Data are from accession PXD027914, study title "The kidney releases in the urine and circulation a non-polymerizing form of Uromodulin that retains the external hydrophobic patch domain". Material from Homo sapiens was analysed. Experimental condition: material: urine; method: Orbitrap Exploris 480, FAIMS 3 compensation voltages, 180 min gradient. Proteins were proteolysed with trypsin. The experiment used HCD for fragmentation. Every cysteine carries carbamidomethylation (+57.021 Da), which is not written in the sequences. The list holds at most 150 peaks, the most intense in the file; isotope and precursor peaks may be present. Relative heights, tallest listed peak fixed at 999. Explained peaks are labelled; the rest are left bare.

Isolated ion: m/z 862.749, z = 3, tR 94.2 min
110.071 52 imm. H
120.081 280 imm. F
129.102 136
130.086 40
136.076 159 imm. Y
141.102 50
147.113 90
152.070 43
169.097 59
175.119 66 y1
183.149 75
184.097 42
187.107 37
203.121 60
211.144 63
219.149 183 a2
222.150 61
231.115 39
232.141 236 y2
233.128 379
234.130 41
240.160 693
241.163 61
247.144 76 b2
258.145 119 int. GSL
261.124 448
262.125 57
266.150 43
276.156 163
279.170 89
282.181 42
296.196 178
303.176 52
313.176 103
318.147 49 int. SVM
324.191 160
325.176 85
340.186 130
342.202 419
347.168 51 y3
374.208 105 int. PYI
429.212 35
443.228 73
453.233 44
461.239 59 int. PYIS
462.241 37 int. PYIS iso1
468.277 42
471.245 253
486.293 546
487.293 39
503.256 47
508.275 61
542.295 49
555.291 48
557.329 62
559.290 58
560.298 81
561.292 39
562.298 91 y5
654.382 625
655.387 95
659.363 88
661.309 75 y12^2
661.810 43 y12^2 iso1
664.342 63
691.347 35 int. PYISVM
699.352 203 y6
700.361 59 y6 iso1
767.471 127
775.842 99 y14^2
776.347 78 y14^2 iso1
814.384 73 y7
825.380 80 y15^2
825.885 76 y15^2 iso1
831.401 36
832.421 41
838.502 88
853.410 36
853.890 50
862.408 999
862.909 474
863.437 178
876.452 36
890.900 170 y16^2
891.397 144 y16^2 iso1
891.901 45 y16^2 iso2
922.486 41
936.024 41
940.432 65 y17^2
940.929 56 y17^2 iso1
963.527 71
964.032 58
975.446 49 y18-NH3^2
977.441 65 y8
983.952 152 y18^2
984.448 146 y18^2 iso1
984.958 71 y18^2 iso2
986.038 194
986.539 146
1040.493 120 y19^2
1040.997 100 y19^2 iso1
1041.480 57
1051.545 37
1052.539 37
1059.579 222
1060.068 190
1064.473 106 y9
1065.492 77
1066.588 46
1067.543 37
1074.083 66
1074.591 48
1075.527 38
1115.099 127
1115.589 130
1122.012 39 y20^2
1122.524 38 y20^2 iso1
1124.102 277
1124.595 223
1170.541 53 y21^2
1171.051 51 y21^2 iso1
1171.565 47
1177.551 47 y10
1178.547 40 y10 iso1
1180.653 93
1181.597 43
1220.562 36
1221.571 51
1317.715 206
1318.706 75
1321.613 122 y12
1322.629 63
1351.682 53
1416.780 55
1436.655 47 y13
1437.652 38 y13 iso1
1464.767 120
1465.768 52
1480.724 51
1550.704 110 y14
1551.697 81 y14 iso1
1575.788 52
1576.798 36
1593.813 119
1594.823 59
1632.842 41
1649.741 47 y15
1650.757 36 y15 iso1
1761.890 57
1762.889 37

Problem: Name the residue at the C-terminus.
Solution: R = arginine.

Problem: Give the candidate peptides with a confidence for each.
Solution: VFPYISVMVNN[+0.9840]GSLSYDHSKDGR (0.95)